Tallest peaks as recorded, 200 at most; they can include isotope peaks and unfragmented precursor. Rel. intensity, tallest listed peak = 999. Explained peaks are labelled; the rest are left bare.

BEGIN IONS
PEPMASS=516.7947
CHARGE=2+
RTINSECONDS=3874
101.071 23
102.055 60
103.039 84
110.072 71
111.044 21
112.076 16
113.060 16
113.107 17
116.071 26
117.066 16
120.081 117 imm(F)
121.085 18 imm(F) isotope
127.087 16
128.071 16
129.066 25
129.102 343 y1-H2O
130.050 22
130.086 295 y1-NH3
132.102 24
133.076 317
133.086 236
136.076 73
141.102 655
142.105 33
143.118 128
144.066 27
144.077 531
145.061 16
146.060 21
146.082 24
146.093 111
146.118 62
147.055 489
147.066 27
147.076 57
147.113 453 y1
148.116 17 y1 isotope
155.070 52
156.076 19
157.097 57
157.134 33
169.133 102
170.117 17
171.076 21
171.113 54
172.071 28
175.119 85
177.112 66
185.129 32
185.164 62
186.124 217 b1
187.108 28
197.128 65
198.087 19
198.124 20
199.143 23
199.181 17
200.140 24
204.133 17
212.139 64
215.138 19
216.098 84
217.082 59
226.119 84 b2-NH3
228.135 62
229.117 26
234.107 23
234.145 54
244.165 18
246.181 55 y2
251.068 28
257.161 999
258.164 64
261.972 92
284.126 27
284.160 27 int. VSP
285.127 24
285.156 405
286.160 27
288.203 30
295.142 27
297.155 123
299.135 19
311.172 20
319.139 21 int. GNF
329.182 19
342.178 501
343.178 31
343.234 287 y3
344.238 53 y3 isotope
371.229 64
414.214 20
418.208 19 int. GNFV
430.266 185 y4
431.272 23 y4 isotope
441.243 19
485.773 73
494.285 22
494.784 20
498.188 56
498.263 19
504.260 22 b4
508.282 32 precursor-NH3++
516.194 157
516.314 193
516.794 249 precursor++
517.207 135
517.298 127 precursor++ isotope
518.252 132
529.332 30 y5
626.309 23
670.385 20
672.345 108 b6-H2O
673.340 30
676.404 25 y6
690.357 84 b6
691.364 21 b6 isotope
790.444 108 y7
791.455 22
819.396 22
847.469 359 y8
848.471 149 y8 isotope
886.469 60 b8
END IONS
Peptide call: [Carbamidomethyl]-KGNFVSPVK
Confidence: 0.70
Competing matches: K[Carbamidomethyl]GNFVSPVK (confidence 0.20)
The doubt is over which residue is modified.
Source protein: Pro-cathepsin H (CTSH, P09668)
Residues: 125-133

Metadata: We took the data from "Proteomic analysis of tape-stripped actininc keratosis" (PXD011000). Source organism: Homo sapiens. Experimental condition: material: skin stratum corneum (tape strip); clinical group: normal skin. Peptides were generated by digestion with trypsin. Data were collected with HCD fragmentation on Q Exactive.